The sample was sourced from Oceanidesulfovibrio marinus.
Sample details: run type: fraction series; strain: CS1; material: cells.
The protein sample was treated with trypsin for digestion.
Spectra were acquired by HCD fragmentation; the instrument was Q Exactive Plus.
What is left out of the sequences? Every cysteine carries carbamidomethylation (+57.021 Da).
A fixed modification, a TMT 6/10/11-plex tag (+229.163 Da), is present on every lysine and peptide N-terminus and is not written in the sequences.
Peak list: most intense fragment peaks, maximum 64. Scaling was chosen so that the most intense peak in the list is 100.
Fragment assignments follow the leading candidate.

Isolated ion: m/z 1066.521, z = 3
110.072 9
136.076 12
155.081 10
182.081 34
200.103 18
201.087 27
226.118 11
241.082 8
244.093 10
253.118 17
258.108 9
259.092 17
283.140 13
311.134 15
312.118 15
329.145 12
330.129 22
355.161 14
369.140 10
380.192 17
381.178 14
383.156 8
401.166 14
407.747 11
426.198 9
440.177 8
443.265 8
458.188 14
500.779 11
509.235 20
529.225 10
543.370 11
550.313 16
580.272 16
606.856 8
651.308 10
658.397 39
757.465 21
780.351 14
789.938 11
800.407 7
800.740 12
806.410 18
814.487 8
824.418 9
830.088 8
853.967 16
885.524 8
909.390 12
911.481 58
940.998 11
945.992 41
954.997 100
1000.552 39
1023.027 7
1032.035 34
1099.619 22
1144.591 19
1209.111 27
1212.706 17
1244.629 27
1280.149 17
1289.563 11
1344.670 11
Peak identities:
m/z 954.997: b16 2+
m/z 911.481: b15 2+
m/z 945.992: b16-H2O 2+
m/z 658.397: b4
m/z 1000.552: b8
m/z 1032.035: b18 2+
m/z 182.081: y1
m/z 1209.111: b21 2+
m/z 201.087: internal-EA
m/z 1244.629: b22 2+
m/z 330.129: internal-AEE
m/z 1099.619: b9
m/z 757.465: b5
m/z 509.235: internal-PGPQE
m/z 1144.591: b20 2+
m/z 200.103: internal-AGA
m/z 1212.706: b10
m/z 380.192: internal-PGPQ
m/z 1280.149: b23 2+
m/z 253.118: y2
m/z 259.092: internal-EE
m/z 580.272: internal-PGPQEA
m/z 853.967: b14 2+
m/z 312.118: internal-AEE-H2O
m/z 311.134: internal-QEA-H2O
m/z 381.178: y4
m/z 355.161: internal-PQE
m/z 401.166: internal-EAAE
m/z 283.140: internal-GPQ
m/z 329.145: internal-QEA
m/z 136.076: Imm-Y
m/z 543.370: b3
m/z 1289.563: y13
m/z 789.938: b13 2+
m/z 226.118: internal-PQ
m/z 1344.670: b24 2+
m/z 244.093: internal-QD
m/z 155.081: internal-PG
m/z 258.108: internal-QE
m/z 110.072: Imm-H
m/z 426.198: internal-PQEA
m/z 241.082: internal-EE-H2O
m/z 814.487: b6
m/z 885.524: b7
m/z 1023.027: b18-H2O 2+
Putative peptide: SLLDVGADVITQHQDSPGPQEAAEEAGAY - very high, 99%
PTMs: only the fixed ones
Formula: C134[13C]4H214N35[15N]O51
Matched intensity: 81%
Source protein: BMP family ABC transporter substrate-binding protein (DQK91_01575, A0A6P1ZQ49)
Position in protein: 203-231
Species: Oceanidesulfovibrio marinus
Order not shown by the fragments: S1-L3, T11-H13, P17-G18, P19-Q20, A26-G27